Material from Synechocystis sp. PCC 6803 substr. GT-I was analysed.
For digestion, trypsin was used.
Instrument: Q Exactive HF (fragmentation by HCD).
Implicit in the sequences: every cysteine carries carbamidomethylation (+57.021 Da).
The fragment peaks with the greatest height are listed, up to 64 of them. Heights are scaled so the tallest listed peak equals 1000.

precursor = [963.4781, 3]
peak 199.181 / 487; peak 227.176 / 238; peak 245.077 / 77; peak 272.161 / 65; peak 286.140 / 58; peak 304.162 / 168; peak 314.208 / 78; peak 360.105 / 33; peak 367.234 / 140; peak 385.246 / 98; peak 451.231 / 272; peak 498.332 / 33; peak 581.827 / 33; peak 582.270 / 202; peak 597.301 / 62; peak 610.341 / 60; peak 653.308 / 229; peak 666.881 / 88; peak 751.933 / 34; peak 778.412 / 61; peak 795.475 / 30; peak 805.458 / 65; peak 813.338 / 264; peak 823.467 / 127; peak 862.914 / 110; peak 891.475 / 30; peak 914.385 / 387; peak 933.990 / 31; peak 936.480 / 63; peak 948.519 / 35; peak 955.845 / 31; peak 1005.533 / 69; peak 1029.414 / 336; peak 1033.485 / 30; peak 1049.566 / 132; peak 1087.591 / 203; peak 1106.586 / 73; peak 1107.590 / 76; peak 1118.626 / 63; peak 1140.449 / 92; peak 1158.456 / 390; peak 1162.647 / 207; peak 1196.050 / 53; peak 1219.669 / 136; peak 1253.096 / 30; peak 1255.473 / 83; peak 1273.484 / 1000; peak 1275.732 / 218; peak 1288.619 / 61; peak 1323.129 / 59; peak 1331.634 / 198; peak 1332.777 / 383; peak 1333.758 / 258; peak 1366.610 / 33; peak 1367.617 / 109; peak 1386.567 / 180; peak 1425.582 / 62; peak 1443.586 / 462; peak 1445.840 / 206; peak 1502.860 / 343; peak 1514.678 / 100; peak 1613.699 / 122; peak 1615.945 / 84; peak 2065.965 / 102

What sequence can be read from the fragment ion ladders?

The precursor's neutral mass is 2887.412 Da, given m/z 963.4781 and charge 3+.

y ladder, read from the C-terminal end, beginning with water plus a proton (19.018):
y2 304.162: +285.144 = maybe E + R, or V + W; order not shown
y3 451.231: +147.069 = F
y4 582.270: +131.039 = M
y5 653.308: +71.038 = A
y6 813.338: +160.030 = C(+57.02)
y7 914.385: +101.047 = T
y8 1029.414: +115.029 = D
y9 1158.456: +129.042 = E
y10 1273.484: +115.028 = D
y11 1386.567: +113.083 = L/I
y12 1443.586: +57.019 = G
y14 1613.699: +170.113 = maybe A + V, or G + L/I; order not shown
y(n) 2065.965: +452.266 = a stretch that the mass alone does not identify
MH+ minus the last y ion: 822.45 = a stretch that the mass alone does not identify

From the N-terminus, the b series, with one proton (1.007) as its origin:
b2 227.176: +226.169 = perhaps L/I + L/I
b3 314.208: +87.032 = S
b4 385.246: +71.038 = A
b5 498.332: +113.086 = L/I
b(n) 823.467: +325.135 = a stretch that the mass alone does not identify
b(n) 1049.566: +226.099 = maybe E + P; order not shown
b(n) 1162.647: +113.081 = L/I
b(n) 1275.732: +113.085 = L/I
b(n) 1445.840: +170.108 = maybe A + V, or G + L/I; order not shown
b(n) 1502.860: +57.020 = G
b(n) 1615.945: +113.085 = L/I

Together the steps give [226.169 Da]SAL[325.135 Da][226.099 Da]LL[170.108 Da]GLDEDTCAMF[285.144 Da], with each open stretch written as its mass. L = Leu or Ile.

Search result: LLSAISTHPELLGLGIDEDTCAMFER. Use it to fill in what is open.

The gap of 226.169 is LL, calculated 226.168.
The gap of 325.135 is STH, calculated 325.139.
The gap of 226.099 is PE, calculated 226.095.
The gap of 170.108 is GL, calculated 170.106.
The gap of 285.144 is ER, calculated 285.144.
Whole peptide: calculated 2887.410 Da, measured 2887.412.

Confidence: firm, 99%
Annotated peaks: [(1273.484, "y10"), (199.181, "a2"), (1443.586, "y12"), (1158.456, "y9"), (914.385, "y7"), (1502.860, "b15"), (1029.414, "y8"), (451.231, "y3"), (813.338, "y6"), (227.176, "b2"), (653.308, "y5"), (1275.732, "b12"), (1162.647, "b11"), (1445.840, "b14"), (582.270, "y4"), (1331.634, "y24^2"), (1386.567, "y11"), (304.162, "y2"), (367.234, "b4-H2O"), (1049.566, "b10"), (823.467, "b8"), (1613.699, "y14"), (2065.965, "y18"), (385.246, "b4"), (1140.449, "y9-H2O"), (666.881, "b13^2"), (1615.945, "b16"), (1255.473, "y10-H2O"), (314.208, "b3"), (245.077, "int DE"), (805.458, "b8-H2O"), (272.161, "int LSA"), (1425.582, "y12-H2O"), (286.140, "int GID"), (1196.050, "y21^2"), (751.933, "b15^2"), (360.105, "int DED"), (498.332, "b5"), (581.827, "b11^2"), (795.475, "a8"), (1033.485, "y18^2")]